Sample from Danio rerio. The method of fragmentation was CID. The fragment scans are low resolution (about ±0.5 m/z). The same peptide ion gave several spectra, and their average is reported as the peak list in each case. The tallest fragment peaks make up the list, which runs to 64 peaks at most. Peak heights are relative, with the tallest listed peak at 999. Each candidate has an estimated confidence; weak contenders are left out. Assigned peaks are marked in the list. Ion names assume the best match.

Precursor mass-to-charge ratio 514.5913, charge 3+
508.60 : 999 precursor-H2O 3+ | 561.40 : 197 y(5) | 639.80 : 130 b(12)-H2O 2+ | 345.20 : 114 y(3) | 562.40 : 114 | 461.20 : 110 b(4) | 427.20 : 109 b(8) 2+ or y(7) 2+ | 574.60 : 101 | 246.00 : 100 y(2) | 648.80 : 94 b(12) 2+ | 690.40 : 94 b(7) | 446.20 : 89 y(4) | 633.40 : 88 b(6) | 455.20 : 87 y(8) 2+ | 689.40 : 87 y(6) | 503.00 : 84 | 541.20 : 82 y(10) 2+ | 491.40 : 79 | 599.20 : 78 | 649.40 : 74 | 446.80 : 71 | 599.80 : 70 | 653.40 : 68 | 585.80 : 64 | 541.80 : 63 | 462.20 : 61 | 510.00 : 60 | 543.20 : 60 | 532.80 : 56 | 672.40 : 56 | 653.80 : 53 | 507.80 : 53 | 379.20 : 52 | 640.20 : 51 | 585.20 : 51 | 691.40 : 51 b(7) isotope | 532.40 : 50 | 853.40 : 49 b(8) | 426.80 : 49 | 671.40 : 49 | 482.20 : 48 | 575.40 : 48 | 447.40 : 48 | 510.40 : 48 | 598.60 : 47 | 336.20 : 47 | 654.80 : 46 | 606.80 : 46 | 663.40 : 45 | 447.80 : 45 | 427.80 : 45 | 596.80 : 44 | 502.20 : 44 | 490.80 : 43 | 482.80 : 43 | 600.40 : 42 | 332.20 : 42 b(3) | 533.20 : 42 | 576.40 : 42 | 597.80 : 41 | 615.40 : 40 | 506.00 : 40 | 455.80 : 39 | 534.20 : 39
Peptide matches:
1) FAIETAGYQDTVAR 0.99
Formula: C68H104N18O23
Intensity explained: 49%
Protein: Glial fibrillary acidic protein (gfap, Q58EE9)
Location: 329-342
Species: Danio rerio